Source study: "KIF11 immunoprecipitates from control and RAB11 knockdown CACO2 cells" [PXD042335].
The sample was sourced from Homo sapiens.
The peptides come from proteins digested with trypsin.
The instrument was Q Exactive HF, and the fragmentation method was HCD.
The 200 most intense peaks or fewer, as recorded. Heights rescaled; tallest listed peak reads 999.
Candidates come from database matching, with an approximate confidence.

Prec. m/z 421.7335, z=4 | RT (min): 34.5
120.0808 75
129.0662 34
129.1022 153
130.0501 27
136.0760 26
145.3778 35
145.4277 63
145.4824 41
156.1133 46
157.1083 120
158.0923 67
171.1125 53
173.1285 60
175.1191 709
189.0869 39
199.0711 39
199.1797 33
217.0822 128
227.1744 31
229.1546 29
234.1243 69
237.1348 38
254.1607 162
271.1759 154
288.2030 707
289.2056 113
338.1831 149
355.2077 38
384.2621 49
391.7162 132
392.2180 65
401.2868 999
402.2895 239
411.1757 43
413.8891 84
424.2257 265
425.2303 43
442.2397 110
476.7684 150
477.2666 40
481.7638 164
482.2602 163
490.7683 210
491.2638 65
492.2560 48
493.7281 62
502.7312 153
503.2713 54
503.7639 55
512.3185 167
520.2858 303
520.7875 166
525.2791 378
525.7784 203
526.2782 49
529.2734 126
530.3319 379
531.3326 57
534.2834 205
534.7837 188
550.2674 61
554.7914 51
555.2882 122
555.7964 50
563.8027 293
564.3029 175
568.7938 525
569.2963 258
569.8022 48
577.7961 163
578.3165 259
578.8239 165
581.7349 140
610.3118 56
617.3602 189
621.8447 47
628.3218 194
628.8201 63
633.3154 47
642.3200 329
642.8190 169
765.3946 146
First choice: RPTSSPRPTSSELLR
Estimated confidence: confident
PTMs: none; Elemental formula: C70H122N24O24; Mass error: -0.9 ppm; Cleavages seen: 11 of 14; Protein's organism: Homo sapiens; Neutral mass: 1682.905 Da
Interpreted peaks: y1-H2O at 157.1083; y1-NH3 at 158.0923; y1 at 175.1191; int TS at 189.0869; int SE-H2O at 199.0711; int LL-CO at 199.1797; int SE at 217.0822; int LL at 227.1744; b2-NH3 at 237.1348; b2 at 254.1607; y2-NH3 at 271.1759; y2 at 288.2030; y2 isotope at 289.2056; b3-NH3 at 338.1831; b3 at 355.2077; y3-NH3 at 384.2621; b7++ at 391.7162; b7++ isotope at 392.2180; y3 at 401.2868; y3 isotope at 402.2895; b4-H2O at 424.2257; b4-H2O isotope at 425.2303; b4 at 442.2397; b9-H2O++ at 481.7638; b9++ at 490.7683; y4-H2O at 512.3185; b10-H2O++ at 525.2791; b10-H2O++ isotope at 525.7784; b10-H2O++ 2nd isotope at 526.2782; b5 at 529.2734; y4 at 530.3319; y4 isotope at 531.3326; b10++ at 534.2834; b10++ isotope at 534.7837; b11-H2O++ at 568.7938; b11-H2O++ isotope at 569.2963; b11-H2O++ 2nd isotope at 569.8022; b11++ at 577.7961; y5 at 617.3602; y11++ at 621.8447; b12-H2O++ at 633.3154; b12++ at 642.3200; b12++ isotope at 642.8190; b7-NH3 at 765.3946